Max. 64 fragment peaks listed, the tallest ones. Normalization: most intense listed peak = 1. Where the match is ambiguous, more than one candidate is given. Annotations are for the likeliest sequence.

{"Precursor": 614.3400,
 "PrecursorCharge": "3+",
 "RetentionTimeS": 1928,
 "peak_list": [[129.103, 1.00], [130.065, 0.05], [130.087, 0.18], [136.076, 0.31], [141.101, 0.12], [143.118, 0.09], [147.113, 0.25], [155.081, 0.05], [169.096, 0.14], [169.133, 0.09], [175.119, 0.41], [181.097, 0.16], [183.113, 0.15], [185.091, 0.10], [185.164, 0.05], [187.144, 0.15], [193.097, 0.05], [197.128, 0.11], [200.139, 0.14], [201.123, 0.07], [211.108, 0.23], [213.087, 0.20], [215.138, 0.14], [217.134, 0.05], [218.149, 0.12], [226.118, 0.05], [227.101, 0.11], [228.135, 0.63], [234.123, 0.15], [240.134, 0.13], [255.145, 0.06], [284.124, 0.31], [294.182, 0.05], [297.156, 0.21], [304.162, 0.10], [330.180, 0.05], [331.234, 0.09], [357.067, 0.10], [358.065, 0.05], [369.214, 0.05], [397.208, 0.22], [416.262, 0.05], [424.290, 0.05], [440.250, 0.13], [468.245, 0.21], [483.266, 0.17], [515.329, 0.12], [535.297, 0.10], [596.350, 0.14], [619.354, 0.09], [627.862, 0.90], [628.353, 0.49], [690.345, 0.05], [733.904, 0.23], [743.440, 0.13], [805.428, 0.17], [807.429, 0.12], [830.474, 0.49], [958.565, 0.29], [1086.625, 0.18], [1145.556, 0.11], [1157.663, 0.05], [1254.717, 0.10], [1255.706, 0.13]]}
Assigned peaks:
  627.862 y11(2+)
  228.135 b2
  830.474 y7
  175.119 y1
  284.124 int DPA
  958.565 y8
  733.904 y13(2+)
  211.108 b2-NH3
  297.156 int PAQ
  1086.625 y9
  200.139 a2
  743.440 y6
  807.429 y14(2+)
  515.329 y4
  1254.717 y11
  619.354 y11-NH3(2+)
  416.262 y3
  1157.663 y10
Call: INFPDPAQKSDIVQLR
Chance of being right: 0.90
Lower-ranked matches: none
Formula: C82H133N23O25 | Theoretical neutral mass: 1839.9843 Da | Intensity explained: 41% | Organism: Homo sapiens

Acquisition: organism=Homo sapiens. Tissue protein digested; peptides fractionated by basic reversed-phase LC into 12 fractions; label-free LC-MS/MS on Q Exactive (data-dependent acquisition), duplicate injections. Sample details: material: lung tissue; clinical group: lung squamous cell carcinoma tumor; method: label-free LC-MS/MS, Q Exactive, basic reversed-phase fractionation; fraction: bRPLC fraction 12. Fragmentation was done with HCD.